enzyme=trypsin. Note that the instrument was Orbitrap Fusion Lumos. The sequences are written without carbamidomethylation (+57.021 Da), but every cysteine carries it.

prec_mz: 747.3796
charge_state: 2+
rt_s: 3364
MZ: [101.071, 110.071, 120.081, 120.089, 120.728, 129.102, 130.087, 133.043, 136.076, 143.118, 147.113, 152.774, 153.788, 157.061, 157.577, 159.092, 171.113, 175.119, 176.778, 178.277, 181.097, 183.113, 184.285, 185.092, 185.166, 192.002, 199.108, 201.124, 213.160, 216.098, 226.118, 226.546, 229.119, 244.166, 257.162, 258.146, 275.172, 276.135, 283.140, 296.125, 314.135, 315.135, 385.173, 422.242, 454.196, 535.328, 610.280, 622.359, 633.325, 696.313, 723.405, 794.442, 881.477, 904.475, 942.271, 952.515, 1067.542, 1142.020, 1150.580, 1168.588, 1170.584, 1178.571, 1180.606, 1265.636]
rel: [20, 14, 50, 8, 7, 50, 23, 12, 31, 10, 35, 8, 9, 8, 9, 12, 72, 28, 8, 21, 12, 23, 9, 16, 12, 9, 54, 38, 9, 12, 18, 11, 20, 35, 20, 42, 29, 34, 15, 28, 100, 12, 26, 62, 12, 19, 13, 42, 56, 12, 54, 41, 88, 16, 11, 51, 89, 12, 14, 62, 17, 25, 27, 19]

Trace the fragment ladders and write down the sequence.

With m/z 747.3796 and charge 2+, the precursor has a neutral mass of 1492.745 Da.

Series: y; read from: C-terminus; start: water plus a proton (19.018):
y1 147.113: +128.095 = K
y2 275.172: +128.059 = Q
y3 422.242: +147.070 = F
y4 535.328: +113.086 = L/I
y5 622.359: +87.031 = S
y6 723.405: +101.046 = T
y7 794.442: +71.037 = A
y8 881.477: +87.035 = S
y9 952.515: +71.038 = A
y10 1067.542: +115.027 = D
y11 1168.588: +101.046 = T
y12 1265.636: +97.048 = P
What is left from the last y ion to MH+: 228.12 = tentatively D + L/I, or E + V, order unknown

The steps fix [228.12]PTDASATSLFQK, where a mass stands for residues that they leave open. L is written for L/I.

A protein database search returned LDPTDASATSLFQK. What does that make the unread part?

- LD: calculated 228.111, observed 228.12
Total: 1492.741 Da calculated, 1492.745 Da from the precursor.

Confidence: near certain
Fragment ions: 101.071 is imm Q, 120.081 is imm F, 129.102 is y1-H2O, 130.087 is y1-NH3, 147.113 is y1, 171.113 is internal PT-CO, 181.097 is internal PT-H2O, 199.108 is internal PT, 201.124 is a2, 229.119 is b2, 257.162 is y2-H2O, 258.146 is y2-NH3, 275.172 is y2, 276.135 is internal FQ, 296.125 is internal DPT-H2O, 314.135 is internal DPT, 385.173 is internal PTDA, 422.242 is y3, 535.328 is y4, 622.359 is y5, 633.325 is y12^2, 723.405 is y6, 794.442 is y7, 881.477 is y8, 952.515 is y9, 1067.542 is y10, 1150.580 is y11-H2O, 1168.588 is y11, 1265.636 is y12